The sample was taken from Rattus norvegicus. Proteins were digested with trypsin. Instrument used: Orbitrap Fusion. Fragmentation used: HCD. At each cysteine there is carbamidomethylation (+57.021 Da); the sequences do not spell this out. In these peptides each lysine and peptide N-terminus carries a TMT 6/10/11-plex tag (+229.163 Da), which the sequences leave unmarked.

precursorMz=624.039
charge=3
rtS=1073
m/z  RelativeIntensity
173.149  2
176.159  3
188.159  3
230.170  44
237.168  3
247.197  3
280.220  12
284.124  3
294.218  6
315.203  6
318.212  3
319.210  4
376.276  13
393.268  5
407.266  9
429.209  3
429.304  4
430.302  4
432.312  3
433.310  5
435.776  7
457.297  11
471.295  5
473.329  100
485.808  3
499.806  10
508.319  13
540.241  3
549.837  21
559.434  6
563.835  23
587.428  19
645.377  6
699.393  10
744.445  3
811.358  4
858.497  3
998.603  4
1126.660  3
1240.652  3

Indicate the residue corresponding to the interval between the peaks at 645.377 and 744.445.
Measured gap 99.068 versus residue mass 99.068: a match to valine (V).

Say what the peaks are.
y1 +K (376.276), y2 +P (473.329), y2²⁺ (237.168), y4 +GD (645.377), y5 +V (744.445), b1 +K (587.428), b1²⁺ (294.218), b3²⁺ +PE (407.266), b4²⁺ +G (435.776), b5²⁺ +A (471.295), b6 +G (998.603), b6²⁺ (499.806), b7 +Q (1126.660), b7²⁺ (563.835), b10²⁺ +VGD (699.393), a1 (559.434), int(PEG) (284.124), int(PEGAGQ) (540.241), cleaved tag (230.170)

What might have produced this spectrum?
1) KPEGAGQVGDPK: very strong

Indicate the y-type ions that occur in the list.
y1, y2, y4 and y5.